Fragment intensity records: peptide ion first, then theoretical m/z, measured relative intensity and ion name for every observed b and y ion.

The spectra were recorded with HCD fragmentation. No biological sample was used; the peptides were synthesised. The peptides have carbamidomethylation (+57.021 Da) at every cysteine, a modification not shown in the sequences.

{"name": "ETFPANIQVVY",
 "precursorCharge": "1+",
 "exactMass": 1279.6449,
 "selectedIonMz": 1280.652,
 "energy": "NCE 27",
 "ions": [[281.1496,7,"y2"],[508.2766,18,"y4"],[546.2559,15,"b5"],[660.2988,40,"b6"],[773.3828,100,"b7"],[901.4414,62,"b8"],[903.4935,73,"y8"],[1000.5098,65,"b9"],[1050.5619,31,"y9"],[1099.5782,33,"b10"]]}

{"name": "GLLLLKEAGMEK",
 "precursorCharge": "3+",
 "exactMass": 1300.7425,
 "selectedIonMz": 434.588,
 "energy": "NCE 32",
 "ions": [[147.1128,33,"y1"],[171.1128,49,"b2"],[276.1554,17,"y2"],[284.1969,18,"b3"],[396.6996,45,"y7++"],[397.2809,3,"b4"],[407.1959,8,"y3"],[453.2417,48,"y8++"],[464.2173,31,"y4"],[509.7837,43,"y9++"],[535.2545,48,"y5"],[566.3257,45,"y10++"],[664.2971,100,"y6"],[792.3920,90,"y7"],[905.4761,62,"y8"],[1018.5601,6,"y9"]]}

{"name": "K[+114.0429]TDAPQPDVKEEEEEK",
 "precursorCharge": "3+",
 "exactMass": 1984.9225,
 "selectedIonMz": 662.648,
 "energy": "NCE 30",
 "ions": [[147.1128,19,"y1"],[276.1554,30,"y2"],[314.1585,6,"b5++"],[344.1928,19,"b2"],[378.1878,5,"b6++"],[405.1980,6,"y3"],[426.7141,1,"b7++"],[459.2198,13,"b3"],[460.7140,21,"y7++"],[510.2482,64,"y8++"],[530.2569,72,"b4"],[534.2406,9,"y4"],[567.7617,3,"y9++"],[616.2881,100,"y10++"],[627.3097,15,"b5"],[662.3306,8,"b11++"],[680.3174,5,"y11++"],[726.8519,3,"b12++"],[728.8438,97,"y12++"],[755.3682,46,"b6"],[764.3623,51,"y13++"],[791.3732,5,"b13++"],[792.3257,39,"y6"],[821.8758,83,"y14++"],[855.8945,9,"b14++"],[872.3996,55,"y15++"],[920.4207,32,"y7"],[967.4479,16,"b8"],[1019.4891,17,"y8"],[1066.5164,8,"b9"],[1134.5161,7,"y9"],[1231.5688,76,"y10"],[1359.6274,2,"y11"],[1456.6802,3,"y12"]]}

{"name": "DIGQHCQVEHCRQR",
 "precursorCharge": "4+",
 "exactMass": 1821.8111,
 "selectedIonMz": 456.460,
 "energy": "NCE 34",
 "ions": [[175.1190,14,"y1"],[229.1183,13,"b2"],[303.1775,4,"y2"],[310.1583,3,"y4++"],[378.6877,28,"y5++"],[424.8610,3,"y9+++"],[443.2090,15,"y6++"],[470.5473,99,"y10+++"],[492.7433,16,"y7++"],[507.5542,34,"b12+++"],[513.2335,2,"y11+++"],[532.2407,84,"y12+++"],[556.7725,28,"y8++"],[569.9354,2,"y13+++"],[636.7878,100,"y9++"],[705.3173,69,"y10++"],[756.3682,2,"y5"]]}

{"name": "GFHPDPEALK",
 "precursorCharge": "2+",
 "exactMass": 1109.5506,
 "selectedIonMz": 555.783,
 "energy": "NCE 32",
 "ions": [[147.1128,25,"y1"],[205.0972,1,"b2"],[260.1969,10,"y2"],[331.2340,13,"y3"],[342.1561,75,"b3"],[385.2082,5,"y7++"],[390.6692,1,"b7++"],[426.1878,3,"b8++"],[453.7376,52,"y8++"],[460.2766,1,"y4"],[527.2719,1,"y9++"],[554.2358,21,"b5"],[557.3293,87,"y5"],[672.3563,6,"y6"],[769.4091,100,"y7"],[780.3311,8,"b7"],[851.3682,19,"b8"],[906.4680,4,"y8"],[964.4523,8,"b9"]]}

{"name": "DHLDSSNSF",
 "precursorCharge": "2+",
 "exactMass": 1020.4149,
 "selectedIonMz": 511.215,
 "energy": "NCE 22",
 "ions": [[166.0863,92,"y1"],[253.0931,7,"b2"],[253.1183,42,"y2"],[428.6752,35,"b8++"],[568.2361,13,"b5"],[655.2682,20,"b6"],[769.3111,63,"b7"],[856.3431,100,"b8"]]}

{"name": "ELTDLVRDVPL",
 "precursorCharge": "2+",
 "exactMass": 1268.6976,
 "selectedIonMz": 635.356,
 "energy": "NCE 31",
 "ions": [[229.1547,100,"y2"],[243.1339,10,"b2"],[599.3511,7,"y5"],[698.4196,11,"y6"],[811.5036,9,"y7"],[827.4622,3,"b7"],[926.5306,14,"y8"],[942.4891,31,"b8"],[1027.5782,31,"y9"],[1041.5575,37,"b9"]]}

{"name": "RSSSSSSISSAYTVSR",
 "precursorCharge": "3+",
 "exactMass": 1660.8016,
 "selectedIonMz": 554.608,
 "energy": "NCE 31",
 "ions": [[175.1190,17,"y1"],[262.1510,7,"y2"],[313.1689,3,"y5++"],[340.1539,4,"b7++"],[361.2194,17,"y3"],[396.6960,6,"b8++"],[418.2045,5,"b4"],[440.2120,14,"b9++"],[462.2671,45,"y4"],[505.2365,9,"b5"],[519.2465,3,"b11++"],[592.2686,14,"b6"],[625.3304,86,"y5"],[651.3021,15,"b13++"],[679.3005,100,"b7"],[696.3675,46,"y6"],[700.8362,3,"b14++"],[709.8416,4,"y14++"],[783.3995,47,"y7"],[792.3846,34,"b8"],[870.4316,78,"y8"],[879.4166,12,"b9"],[966.4487,6,"b10"],[983.5156,3,"y9"],[1037.4858,10,"b11"]]}

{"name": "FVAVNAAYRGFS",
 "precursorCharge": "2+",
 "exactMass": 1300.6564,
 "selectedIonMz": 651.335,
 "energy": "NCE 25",
 "ions": [[106.0499,2,"y1"],[247.1441,99,"b2"],[253.1183,3,"y2"],[310.1397,2,"y3"],[318.1812,100,"b3"],[417.2496,18,"b4"],[443.2143,5,"y8++"],[466.2408,10,"y4"],[492.7485,3,"y9++"],[496.7693,2,"b9++"],[525.2800,5,"b10++"],[528.2671,4,"y10++"],[531.2925,4,"b5"],[577.8013,2,"y11++"],[598.8142,3,"b11++"],[602.3297,6,"b6"],[629.3042,22,"y5"],[673.3668,2,"b7"],[700.3413,37,"y6"],[771.3784,28,"y7"],[885.4213,84,"y8"],[984.4897,30,"y9"],[992.5312,3,"b9"],[1049.5527,3,"b10"],[1055.5269,69,"y10"],[1154.5953,2,"y11"]]}